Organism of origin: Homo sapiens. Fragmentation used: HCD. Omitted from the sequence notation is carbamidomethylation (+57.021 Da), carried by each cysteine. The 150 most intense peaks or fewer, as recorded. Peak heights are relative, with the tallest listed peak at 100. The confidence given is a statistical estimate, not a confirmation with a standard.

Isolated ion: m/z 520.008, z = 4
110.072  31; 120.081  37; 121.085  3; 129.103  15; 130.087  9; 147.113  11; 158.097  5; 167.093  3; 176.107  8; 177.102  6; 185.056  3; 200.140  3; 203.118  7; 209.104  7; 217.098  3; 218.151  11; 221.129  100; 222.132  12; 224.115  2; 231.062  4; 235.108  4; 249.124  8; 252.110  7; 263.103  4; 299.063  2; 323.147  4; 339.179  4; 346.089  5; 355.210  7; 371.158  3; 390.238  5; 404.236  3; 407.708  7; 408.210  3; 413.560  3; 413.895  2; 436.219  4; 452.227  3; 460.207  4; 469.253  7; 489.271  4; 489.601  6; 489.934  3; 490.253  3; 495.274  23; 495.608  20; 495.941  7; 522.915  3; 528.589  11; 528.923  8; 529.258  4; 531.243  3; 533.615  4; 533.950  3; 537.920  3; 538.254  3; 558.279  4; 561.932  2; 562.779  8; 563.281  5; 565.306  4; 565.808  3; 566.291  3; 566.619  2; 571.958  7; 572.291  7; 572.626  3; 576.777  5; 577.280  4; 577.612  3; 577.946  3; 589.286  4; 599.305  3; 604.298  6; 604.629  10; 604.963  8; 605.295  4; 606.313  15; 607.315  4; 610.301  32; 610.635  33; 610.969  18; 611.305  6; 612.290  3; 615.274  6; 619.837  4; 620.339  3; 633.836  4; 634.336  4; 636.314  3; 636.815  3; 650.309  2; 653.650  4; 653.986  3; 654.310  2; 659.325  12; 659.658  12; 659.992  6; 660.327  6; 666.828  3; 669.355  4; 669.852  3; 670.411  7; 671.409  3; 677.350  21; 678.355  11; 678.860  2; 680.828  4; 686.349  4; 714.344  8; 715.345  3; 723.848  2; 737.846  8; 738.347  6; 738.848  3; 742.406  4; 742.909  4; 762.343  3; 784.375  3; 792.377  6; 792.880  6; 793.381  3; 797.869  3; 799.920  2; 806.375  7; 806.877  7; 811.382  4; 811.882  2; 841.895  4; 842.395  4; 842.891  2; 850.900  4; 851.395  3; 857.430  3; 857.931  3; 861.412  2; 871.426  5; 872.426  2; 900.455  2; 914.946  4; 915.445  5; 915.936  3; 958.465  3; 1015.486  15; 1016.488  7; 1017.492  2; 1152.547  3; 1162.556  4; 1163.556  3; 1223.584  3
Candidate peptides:
1. TFDDDIRVPFGHAHNHAK	very high
Modifications: none
Molecular formula: C92H133N29O27
Monoisotopic mass: 2075.9926 Da
Intensity explained: 61%
Order taken from the database: I6-V8, P9-F10
Fragment ions:
Imm-H: 110.072
Imm-F: 120.081
Imm-F 13C: 121.085
y1-H2O: 129.103
y1-NH3: 130.087
y1: 147.113
y2-H2O: 200.140
int. HA: 209.104
y2: 218.151
a2: 221.129
a2 13C: 222.132
int. HN-CO: 224.115
int. DD: 231.062
int. FD-CO: 235.108
b2: 249.124
int. HN: 252.110
int. FD: 263.103
int. AHN: 323.147
y6^2: 339.179
int. DDD: 346.089
y3: 355.210
y7^2: 407.708
y7^2 13C: 408.210
y8^2: 436.219
y4-NH3: 452.227
int. HAHN: 460.207
y4: 469.253
y13^3: 495.274
y13^3 13C: 495.608
y13^3 13C2: 495.941
y14^3: 533.615
y14^3 13C: 533.950
y10^2: 558.279
y15^3: 571.958
y15^3 13C: 572.291
y15^3 13C2: 572.626
y5-NH3: 589.286
y11-NH3^2: 599.305
y5: 606.313
y5 13C: 607.315
y16^3: 610.301
y16^3 13C: 610.635
y16^3 13C2: 610.969
y16^3 13C3: 611.305
y17^3: 659.325
y17^3 13C: 659.658
y17^3 13C2: 659.992
y17^3 13C3: 660.327
y6: 677.350
y6 13C: 678.355
y13^2: 742.406
y13^2 13C: 742.909
y14^2: 799.920
y15^2: 857.430
y15^2 13C: 857.931
y8: 871.426
y8 13C: 872.426
y16^2: 914.946
y16^2 13C: 915.445